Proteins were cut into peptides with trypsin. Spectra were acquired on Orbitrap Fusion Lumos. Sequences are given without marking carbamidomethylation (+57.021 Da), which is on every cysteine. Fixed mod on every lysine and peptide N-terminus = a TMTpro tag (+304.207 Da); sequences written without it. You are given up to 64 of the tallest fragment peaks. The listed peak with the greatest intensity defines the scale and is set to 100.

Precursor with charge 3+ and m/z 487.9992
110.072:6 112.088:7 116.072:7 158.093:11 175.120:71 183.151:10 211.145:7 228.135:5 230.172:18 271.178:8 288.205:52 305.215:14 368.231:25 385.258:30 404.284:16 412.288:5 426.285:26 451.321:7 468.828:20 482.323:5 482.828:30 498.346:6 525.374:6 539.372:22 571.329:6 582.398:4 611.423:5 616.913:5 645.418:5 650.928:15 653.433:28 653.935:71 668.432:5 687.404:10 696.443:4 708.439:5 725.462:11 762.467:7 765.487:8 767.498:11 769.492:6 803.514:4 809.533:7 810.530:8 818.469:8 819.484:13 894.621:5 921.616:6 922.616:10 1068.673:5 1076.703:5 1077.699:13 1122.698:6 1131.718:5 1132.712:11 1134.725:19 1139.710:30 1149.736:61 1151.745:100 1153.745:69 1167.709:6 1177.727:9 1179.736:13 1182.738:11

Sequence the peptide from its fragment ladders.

In neutral form, the 3+ precursor at m/z 487.9992 has a mass of 1460.976 Da.

y series, C-terminal residue first, counted from water plus a proton (19.018):
y1 175.120: +156.102 = R
y2 288.205: +113.085 = L/I
y3 385.258: +97.053 = P
y4 498.346: +113.088 = L/I
y5 611.423: +113.077 = L/I
y6 725.462: +114.039 = N
The gap from the last y ion to the whole peptide (MH+) is 736.52, which corresponds to K(+304.21) with the terminal +304.21

The peptide KNLIPLR is the match, with a theoretical mass of 1460.969 Da. Caveat: nothing in these steps tells L from I.

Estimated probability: 99%
Marked peaks: {"y1": 175.120, "y2": 288.205, "y3": 385.258, "b3(2+)": 482.828, "b2(2+)": 426.285, "y3-17": 368.231, "b4(2+)": 539.372, "whole tag": 305.215, "y1-17": 158.093, "y6": 725.462, "y2-17": 271.178, "Imm-R-17": 112.088, "y4": 498.346, "y5": 611.423, "y6-17": 708.439, "precursor-17(3+)": 482.323}